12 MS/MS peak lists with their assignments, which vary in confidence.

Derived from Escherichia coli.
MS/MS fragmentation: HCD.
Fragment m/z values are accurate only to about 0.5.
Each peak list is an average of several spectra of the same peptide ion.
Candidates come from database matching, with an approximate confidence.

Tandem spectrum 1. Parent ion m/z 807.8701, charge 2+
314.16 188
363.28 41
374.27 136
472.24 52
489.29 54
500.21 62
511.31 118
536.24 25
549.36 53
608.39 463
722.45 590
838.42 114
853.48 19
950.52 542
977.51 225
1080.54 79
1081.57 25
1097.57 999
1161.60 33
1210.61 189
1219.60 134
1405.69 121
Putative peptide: EN(deam)C(cam)IFLDNPHQAR
Estimated confidence: 99%
Elemental formula: C68H103N21O23S
Theoretical neutral mass: 1613.7256 Da
Stretches of unproven order: E1-C3, L6-D7, Q11-R13
Fragment annotation: 374.27 y3 | 500.21 b4-18 | 511.31 y4 | 549.36 y9^2+ | 608.39 y5 | 722.45 y6 | 950.52 y8 | 1080.54 y9-17 | 1081.57 y9-17 iso1 | 1097.57 y9 | 1210.61 y10

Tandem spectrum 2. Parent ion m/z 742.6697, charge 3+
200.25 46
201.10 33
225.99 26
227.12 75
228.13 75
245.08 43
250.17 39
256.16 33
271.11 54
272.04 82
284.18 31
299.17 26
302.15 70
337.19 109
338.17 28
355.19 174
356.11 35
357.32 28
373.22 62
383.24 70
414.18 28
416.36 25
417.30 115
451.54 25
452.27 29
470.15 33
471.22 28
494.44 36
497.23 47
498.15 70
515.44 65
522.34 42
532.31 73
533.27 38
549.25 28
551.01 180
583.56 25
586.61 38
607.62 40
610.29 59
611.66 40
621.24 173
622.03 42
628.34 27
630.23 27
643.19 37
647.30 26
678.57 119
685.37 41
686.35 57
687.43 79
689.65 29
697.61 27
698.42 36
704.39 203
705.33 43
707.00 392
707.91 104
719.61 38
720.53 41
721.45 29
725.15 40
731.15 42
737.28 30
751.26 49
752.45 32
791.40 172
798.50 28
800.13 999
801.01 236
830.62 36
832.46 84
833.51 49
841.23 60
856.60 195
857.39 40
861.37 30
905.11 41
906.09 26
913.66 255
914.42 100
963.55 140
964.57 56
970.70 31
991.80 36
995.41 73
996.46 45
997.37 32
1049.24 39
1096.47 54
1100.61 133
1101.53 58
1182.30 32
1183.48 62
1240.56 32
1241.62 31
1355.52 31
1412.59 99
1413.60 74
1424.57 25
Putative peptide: EDGVNIWGDGSTYKGN(deam)DIER
Estimated confidence: 99%
Elemental formula: C94H140N26O37
Theoretical neutral mass: 2224.9873 Da
Stretches of unproven order: E1-D2, G10-S11, T12-Y13, I18-R20
Fragment annotation: 227.12 b2-18 | 245.08 b2 | 302.15 b3 | 383.24 b4-18 | 417.30 y3 | 497.23 b5-18 | 532.31 y4 | 610.29 b6-18 | 621.24 y11^2+ | 628.34 b6 | 647.30 y5 | 678.57 y12^2+ | 686.35 y6-18 | 704.39 y6 | 705.33 y6 iso1 | 707.00 y13^2+ | 800.13 y14^2+ | 832.46 y7 | 833.51 y7 iso1 | 856.60 y15^2+ | 913.66 y16^2+ | 1096.47 y9 | 1240.56 y11 | 1241.62 y11 iso1 | 1412.59 y13 | 1413.60 y13 iso1

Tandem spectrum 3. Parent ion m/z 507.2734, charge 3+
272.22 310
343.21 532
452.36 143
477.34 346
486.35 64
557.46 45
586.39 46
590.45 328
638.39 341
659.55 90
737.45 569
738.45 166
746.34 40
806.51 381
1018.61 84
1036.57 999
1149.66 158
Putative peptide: IAADIDDSEL(+6)KAPR
Estimated confidence: 90%
Elemental formula: C58[13C]6H108N18O24
Theoretical neutral mass: 1518.7985 Da
Stretches of unproven order: I1-D4, S8-E9, L10-K11, P13-R14
Fragment annotation: 272.22 y2 | 343.21 y3 | 452.36 y8-18^2+ | 590.45 y5 | 659.55 y12-18^2+ | 806.51 y7 | 1018.61 y9-18 | 1036.57 y9 | 1149.66 y10

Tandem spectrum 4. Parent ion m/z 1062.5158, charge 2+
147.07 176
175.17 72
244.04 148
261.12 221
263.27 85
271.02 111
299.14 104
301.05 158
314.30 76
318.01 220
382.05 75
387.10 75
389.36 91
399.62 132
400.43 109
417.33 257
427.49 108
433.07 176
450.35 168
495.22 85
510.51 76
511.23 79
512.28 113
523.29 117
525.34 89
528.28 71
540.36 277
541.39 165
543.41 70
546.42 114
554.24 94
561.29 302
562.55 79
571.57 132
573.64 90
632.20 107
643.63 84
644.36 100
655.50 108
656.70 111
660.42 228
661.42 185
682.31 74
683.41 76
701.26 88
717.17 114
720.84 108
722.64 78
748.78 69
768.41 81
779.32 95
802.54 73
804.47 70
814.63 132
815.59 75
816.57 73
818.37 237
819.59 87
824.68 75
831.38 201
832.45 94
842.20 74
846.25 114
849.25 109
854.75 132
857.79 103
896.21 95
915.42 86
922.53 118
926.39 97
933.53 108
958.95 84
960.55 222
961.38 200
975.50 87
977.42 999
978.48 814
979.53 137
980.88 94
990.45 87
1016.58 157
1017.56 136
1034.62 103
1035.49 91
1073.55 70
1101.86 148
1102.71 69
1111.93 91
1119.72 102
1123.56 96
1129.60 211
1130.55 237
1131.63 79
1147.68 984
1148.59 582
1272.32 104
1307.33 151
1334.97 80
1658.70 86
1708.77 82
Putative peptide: KNALIDYDTLPYGDQVGNQ
Estimated confidence: 99%
Elemental formula: C93H142N24O33
Theoretical neutral mass: 2123.0171 Da
Stretches of unproven order: K1-A3, P11-Y12, D14-Q15
Fragment annotation: 147.07 y1 | 244.04 y2-17 | 261.12 y2 | 301.05 y3-17 | 314.30 b3 | 318.01 y3 | 417.33 y4 | 427.49 b4 | 512.28 a5 | 523.29 b5-17 | 528.28 y5-17 | 540.36 b5 | 655.50 b6 | 660.42 y6 | 717.17 y7 | 818.37 b7 | 915.42 b8-18 | 933.53 b8 | 977.42 y9 | 1016.58 b9-18 | 1034.62 b9 | 1073.55 y10-17 | 1129.60 b10-18 | 1130.55 b10-17 | 1131.63 b10-17 iso1 | 1147.68 b10 | 1148.59 b10 iso1

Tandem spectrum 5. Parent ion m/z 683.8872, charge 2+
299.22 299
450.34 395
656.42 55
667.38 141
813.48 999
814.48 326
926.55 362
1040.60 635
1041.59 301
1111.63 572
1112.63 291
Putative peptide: AALANLFSEL(+6)PSK
Estimated confidence: 90%
Elemental formula: C56[13C]6H101N15O19
Theoretical neutral mass: 1365.7599 Da
Stretches of unproven order: A1-L3, F7-E9, L10-K13
Fragment annotation: 299.22 a4 | 450.34 y4 | 813.48 y7 | 814.48 y7 iso1 | 926.55 y8 | 1040.60 y9 | 1041.59 y9 iso1 | 1111.63 y10 | 1112.63 y10 iso1

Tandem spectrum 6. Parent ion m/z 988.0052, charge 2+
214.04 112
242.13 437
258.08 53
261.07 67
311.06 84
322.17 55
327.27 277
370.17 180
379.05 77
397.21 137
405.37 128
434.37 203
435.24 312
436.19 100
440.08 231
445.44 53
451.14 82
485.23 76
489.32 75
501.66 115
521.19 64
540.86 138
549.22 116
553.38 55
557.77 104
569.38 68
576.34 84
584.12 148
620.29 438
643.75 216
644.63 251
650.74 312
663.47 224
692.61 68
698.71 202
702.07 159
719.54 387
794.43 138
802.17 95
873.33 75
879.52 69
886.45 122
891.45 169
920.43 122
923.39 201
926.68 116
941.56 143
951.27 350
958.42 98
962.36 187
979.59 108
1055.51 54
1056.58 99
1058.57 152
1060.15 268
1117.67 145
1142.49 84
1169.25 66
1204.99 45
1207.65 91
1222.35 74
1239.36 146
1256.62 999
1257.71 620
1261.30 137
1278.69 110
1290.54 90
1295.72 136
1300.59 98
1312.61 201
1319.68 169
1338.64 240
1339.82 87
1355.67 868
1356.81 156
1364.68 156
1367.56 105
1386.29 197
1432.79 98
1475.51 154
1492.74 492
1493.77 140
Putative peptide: AAVLQHVNSNYDIDLFR
Estimated confidence: 99%
Elemental formula: C88H135N25O27
Theoretical neutral mass: 1973.9959 Da
Stretches of unproven order: A1-V3, L4-Q5, Y11-D12, I13-D14, F16-R17
Fragment annotation: 242.13 b3 | 322.17 y2 | 327.27 a4 | 435.24 y3 | 436.19 y3 iso1 | 620.29 b6 | 663.47 y5 | 719.54 b7 | 920.43 b9 | 941.56 y7 | 1055.51 y8 | 1142.49 y9 | 1256.62 y10 | 1257.71 y10 iso1 | 1312.61 b12 | 1338.64 y11-17 | 1339.82 y11-17 iso1 | 1355.67 y11 | 1356.81 y11 iso1 | 1492.74 y12 | 1493.77 y12 iso1

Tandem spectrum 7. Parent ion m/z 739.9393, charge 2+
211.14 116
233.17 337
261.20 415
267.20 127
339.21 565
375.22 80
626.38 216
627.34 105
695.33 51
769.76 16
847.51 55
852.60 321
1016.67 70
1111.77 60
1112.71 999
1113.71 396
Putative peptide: Q(pyro)VGVPYIIVFL(+6)NK
Estimated confidence: 90%
Elemental formula: C67[13C]6H113N15O17
Theoretical neutral mass: 1477.8640 Da
Stretches of unproven order: Q1-V2, G3-V4, P5-Y6, V9-L11, N12-K13
Fragment annotation: 211.14 b2 | 261.20 y2 | 339.21 a4 | 626.38 y5 | 852.60 y7 | 1112.71 y9 | 1113.71 y9 iso1

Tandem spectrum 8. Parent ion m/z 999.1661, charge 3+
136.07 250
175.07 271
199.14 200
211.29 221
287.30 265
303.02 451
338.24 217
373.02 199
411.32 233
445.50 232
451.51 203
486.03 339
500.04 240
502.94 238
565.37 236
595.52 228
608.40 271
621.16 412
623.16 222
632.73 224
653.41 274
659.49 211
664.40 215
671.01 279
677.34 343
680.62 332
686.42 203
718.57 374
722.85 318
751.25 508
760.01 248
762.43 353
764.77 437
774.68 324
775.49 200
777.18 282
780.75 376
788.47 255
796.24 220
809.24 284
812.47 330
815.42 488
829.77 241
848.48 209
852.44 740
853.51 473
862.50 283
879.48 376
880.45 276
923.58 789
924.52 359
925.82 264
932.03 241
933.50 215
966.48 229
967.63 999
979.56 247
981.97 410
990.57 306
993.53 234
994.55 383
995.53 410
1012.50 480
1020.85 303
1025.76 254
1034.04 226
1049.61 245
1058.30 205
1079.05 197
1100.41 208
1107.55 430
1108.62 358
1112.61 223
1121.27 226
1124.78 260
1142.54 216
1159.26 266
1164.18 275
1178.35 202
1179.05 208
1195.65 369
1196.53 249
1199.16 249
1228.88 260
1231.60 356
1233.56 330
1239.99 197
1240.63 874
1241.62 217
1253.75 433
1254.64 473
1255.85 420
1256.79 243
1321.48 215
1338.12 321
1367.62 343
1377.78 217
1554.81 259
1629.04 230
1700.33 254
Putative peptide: NMGMPMLGGPISTAGNVLFIAATADNYLR
Estimated confidence: 99%
Elemental formula: C131H211N35O39S3
Theoretical neutral mass: 2994.4766 Da
Stretches of unproven order: N1-G3, M4-P5, M6-V17, Y27-L28
Fragment annotation: 136.07 immonium Y | 175.07 y1 | 303.02 b3 | 451.51 y3 | 565.37 y4 | 671.01 b14-18^2+ | 680.62 y5 | 751.25 y6 | 852.44 y7 | 853.51 y7 iso1 | 862.50 b18-18^2+ | 923.58 y8 | 924.52 y8 iso1 | 993.53 precursor-18^3+ | 994.55 y9 | 1107.55 y10 | 1108.62 y10 iso1 | 1233.56 y24^2+ | 1254.64 y11 | 1367.62 y12

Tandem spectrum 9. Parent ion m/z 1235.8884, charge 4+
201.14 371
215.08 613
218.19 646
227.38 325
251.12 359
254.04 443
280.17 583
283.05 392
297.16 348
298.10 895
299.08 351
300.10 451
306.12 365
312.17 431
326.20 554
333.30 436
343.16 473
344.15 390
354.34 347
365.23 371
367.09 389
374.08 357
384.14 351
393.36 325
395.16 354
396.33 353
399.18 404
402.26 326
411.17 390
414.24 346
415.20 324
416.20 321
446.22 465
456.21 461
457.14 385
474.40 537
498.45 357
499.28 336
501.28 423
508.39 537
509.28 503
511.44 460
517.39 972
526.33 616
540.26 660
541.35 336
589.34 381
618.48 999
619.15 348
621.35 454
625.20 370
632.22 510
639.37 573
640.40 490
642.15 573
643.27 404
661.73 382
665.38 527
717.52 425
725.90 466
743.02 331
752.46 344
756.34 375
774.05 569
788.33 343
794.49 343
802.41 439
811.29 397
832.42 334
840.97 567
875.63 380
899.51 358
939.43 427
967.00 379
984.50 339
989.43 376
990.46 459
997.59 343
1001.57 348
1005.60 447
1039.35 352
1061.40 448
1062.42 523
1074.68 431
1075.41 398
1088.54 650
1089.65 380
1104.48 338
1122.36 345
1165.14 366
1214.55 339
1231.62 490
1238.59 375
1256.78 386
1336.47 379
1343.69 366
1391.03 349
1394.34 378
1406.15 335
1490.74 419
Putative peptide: LDPVTLEVTQAIHNDLKPFGATINNTTQTLWFGNTVN(deam)SAVTAIDAK
Estimated confidence: 30%
Next best: LDPVTLEVTQAIHN(deam)DLKPFGATINNTTQTLWFGNTVNSAVTAIDAK (15%); LDPVTLEVTQAIHNDLKPFGATINN(deam)TTQTLWFGNTVNSAVTAIDAK (15%); LDPVTLEVTQAIHNDLKPFGATIN(deam)NTTQTLWFGNTVNSAVTAIDAK (15%)
Localization is not certain.
Fragment annotation under the best match: 201.14 a2 | 218.19 y2 | 326.20 b3 | 333.30 y3 | 446.22 y4 | 517.39 y5 | 526.33 b5 | 618.48 y6 | 639.37 b6 | 717.52 y7 | 875.63 y9 | 990.46 y10 | 1089.65 y11 | 1231.62 precursor-18^4+

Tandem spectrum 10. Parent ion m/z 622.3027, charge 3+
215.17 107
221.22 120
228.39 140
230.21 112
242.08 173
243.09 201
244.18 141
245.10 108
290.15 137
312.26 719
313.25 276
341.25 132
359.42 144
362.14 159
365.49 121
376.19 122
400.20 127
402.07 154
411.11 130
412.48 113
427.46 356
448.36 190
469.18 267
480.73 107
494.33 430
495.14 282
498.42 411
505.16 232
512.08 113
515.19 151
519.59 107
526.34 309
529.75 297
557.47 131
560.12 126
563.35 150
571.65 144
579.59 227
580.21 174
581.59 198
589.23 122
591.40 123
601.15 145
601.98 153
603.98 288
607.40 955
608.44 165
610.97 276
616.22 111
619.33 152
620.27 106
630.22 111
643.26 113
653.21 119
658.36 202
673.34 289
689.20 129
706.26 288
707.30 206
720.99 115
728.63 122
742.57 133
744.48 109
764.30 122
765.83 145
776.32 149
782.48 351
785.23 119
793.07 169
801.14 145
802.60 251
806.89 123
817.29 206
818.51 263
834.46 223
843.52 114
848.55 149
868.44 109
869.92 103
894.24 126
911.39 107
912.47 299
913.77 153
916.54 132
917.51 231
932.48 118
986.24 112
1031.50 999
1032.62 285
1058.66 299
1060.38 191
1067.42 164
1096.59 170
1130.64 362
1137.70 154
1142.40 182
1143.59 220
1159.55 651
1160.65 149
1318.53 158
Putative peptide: HELNIVQN(deam)NEFVDHR
Estimated confidence: 65%
Next best: HELNIVQNN(deam)EFVDHR (35%)
Localization is not certain.
Fragment annotation under the best match: 312.26 y2 | 427.46 y3 | 494.33 b4 | 526.34 y4 | 607.40 b5 | 608.44 b5 iso1 | 673.34 y5 | 802.60 y6 | 834.46 b7 | 916.54 y7 | 1031.50 y8 | 1032.62 y8 iso1 | 1159.55 y9 | 1160.65 y9 iso1

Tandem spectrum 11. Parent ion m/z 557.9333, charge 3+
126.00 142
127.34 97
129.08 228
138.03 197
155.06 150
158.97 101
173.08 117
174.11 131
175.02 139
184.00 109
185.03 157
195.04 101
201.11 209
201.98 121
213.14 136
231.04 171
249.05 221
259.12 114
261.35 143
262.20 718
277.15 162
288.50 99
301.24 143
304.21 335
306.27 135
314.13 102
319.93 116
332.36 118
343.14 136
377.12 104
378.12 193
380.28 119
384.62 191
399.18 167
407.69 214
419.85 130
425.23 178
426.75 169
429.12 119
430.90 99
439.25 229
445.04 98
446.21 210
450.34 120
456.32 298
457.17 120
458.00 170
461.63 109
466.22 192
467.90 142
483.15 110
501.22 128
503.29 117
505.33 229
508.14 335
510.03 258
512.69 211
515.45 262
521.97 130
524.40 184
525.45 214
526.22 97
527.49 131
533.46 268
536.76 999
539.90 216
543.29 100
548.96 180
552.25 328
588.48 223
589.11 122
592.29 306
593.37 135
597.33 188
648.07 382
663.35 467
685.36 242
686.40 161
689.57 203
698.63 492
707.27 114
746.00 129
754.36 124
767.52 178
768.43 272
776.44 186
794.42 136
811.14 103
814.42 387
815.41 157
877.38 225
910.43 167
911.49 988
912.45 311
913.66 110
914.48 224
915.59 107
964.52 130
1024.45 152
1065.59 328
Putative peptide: M(ox)ETTQTSTIASKDSR
Estimated confidence: 99%
Elemental formula: C65H114N20O29S
Theoretical neutral mass: 1670.7781 Da
Stretches of unproven order: M1-E2, S14-R15
Fragment annotation: 259.12 b2-18 | 262.20 y2 | 277.15 b2 | 304.21 b5^2+ | 377.12 y3 | 378.12 b3 | 439.25 y8^2+ | 505.33 y4 | 533.46 y10^2+ | 552.25 precursor-18^3+ | 592.29 y5 | 593.37 y5 iso1 | 597.33 y11^2+ | 648.07 y12^2+ | 663.35 y6 | 698.63 y13^2+ | 776.44 y7 | 964.52 y9 | 1065.59 y10

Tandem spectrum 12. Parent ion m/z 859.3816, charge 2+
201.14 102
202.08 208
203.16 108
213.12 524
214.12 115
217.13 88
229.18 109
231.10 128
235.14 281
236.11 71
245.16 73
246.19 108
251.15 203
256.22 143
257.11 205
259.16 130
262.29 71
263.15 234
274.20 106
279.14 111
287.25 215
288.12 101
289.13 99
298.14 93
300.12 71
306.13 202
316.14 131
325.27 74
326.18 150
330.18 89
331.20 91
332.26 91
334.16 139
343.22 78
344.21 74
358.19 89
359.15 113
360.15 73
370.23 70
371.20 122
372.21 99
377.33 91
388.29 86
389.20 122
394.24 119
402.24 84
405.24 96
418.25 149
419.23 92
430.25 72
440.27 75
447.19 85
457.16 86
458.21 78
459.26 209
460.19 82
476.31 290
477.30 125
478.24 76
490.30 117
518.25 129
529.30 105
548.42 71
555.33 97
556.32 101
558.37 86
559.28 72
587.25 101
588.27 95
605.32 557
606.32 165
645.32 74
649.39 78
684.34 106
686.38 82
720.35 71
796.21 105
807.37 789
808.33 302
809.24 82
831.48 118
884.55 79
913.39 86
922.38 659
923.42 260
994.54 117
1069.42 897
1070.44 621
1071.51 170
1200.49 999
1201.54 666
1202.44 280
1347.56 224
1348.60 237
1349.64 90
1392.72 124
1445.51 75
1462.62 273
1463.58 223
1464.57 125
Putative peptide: ALAN(deam)FMFDSDEAMVR
Estimated confidence: 99%
Elemental formula: C74H112N18O25S2
Theoretical neutral mass: 1716.7487 Da
Stretches of unproven order: A1-A3, V14-R15
Fragment annotation: 256.22 b3 or y2-18 | 257.11 y2-17 | 274.20 y2 | 343.22 a4 | 371.20 b4 | 405.24 y3 | 459.26 y4-17 | 460.19 y4-17 iso1 | 476.31 y4 | 477.30 y4 iso1 | 490.30 a5 | 518.25 b5 | 587.25 y5-18 | 605.32 y5 | 606.32 y5 iso1 | 649.39 b6 | 720.35 y6 | 807.37 y7 | 808.33 y7 iso1 | 922.38 y8 | 923.42 y8 iso1 | 1069.42 y9 | 1070.44 y9 iso1 | 1200.49 y10 | 1201.54 y10 iso1 | 1347.56 y11 | 1348.60 y11 iso1 | 1445.51 y12-17 | 1462.62 y12 | 1463.58 y12 iso1